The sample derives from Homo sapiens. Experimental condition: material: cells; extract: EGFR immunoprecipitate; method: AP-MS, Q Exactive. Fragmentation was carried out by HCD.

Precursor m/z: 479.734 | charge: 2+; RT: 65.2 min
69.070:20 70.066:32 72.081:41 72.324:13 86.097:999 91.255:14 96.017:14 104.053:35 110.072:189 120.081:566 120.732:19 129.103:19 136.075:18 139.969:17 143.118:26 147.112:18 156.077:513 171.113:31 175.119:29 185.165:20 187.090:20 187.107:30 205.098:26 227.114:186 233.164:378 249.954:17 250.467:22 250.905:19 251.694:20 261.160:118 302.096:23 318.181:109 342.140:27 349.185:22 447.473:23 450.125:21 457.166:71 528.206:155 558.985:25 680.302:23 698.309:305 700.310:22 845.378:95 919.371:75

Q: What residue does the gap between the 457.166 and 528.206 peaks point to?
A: A difference of 71.040 is observed; it matches alanine (A), residue mass 71.037.

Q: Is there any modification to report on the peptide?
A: None to report.

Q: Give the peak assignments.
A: 156.077 [y1 +H] | 227.114 [y2 +A] | 342.140 [y3 +D] | 457.166 [y4 +D] | 528.206 [y5 +A] | 698.309 [y7 +GI] | 845.378 [y8 +F] | 261.160 [b2 +IF] | 318.181 [b3 +G] | 680.302 [y7-H2O] | 233.164 [a2] | 143.118 [GI-CO internal] | 171.113 [GI internal] | 205.098 [FG internal] | 302.096 [ADD internal] | 86.097 [L/I immonium] | 110.072 [H immonium] | 120.081 [F immonium]

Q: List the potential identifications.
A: IFGIADDAH
P(correct): 99%

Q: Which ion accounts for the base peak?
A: The signal at m/z 86.097 is annotated L/I immonium: the immonium ion of leucine or isoleucine.

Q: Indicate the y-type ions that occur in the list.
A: y1, y2, y3, y4, y5, y7 and y8.